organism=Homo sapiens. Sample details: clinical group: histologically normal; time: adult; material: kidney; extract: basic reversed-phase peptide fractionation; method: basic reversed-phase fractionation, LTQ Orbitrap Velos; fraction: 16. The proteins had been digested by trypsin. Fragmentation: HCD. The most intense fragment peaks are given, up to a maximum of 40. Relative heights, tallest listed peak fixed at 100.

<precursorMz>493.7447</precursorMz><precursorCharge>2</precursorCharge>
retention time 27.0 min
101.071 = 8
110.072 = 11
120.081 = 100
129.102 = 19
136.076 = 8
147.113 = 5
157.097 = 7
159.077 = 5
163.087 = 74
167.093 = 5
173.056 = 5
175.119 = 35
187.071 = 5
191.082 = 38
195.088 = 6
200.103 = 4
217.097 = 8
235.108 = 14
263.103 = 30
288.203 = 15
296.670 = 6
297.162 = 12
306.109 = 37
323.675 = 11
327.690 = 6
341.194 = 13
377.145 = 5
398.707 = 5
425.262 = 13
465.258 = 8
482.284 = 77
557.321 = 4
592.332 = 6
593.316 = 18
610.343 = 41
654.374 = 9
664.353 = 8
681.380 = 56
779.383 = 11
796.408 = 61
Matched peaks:
- 101.071: immonium Q
- 110.072: immonium H
- 120.081: immonium F
- 159.077: int(DA-CO)
- 163.087: a(1)
- 167.093: int(GH-CO)
- 175.119: y(1)
- 187.071: int(DA)
- 191.082: b(1)
- 195.088: int(GH)
- 200.103: int(AQ)
- 288.203: y(2)
- 297.162: y(5)-NH3^2
- 306.109: b(2)
- 341.194: y(6)^2
- 377.145: b(3)
- 398.707: y(7)^2
- 425.262: y(3)
- 465.258: y(4)-NH3
- 482.284: y(4)
- 593.316: y(5)-NH3
- 610.343: y(5)
- 664.353: y(6)-NH3
- 681.380: y(6)
- 779.383: y(7)-NH3
- 796.408: y(7)
Rank 1: (+43.01)-FDAQGHLR
Match probability: 99%
Formula: C42H63N15O13
Calculated mass: 985.4730 Da
Precursor mass error: +1.9 ppm
Intensity explained: 83%
Bonds covered: 7 of 7
Protein: Phosphoenolpyruvate carboxykinase, cytosolic [GTP] (PCK1, P35558)
Protein positions: 317-324
Organism: Homo sapiens
Measured neutral mass: 985.475 Da
Residues the ladder does not order: none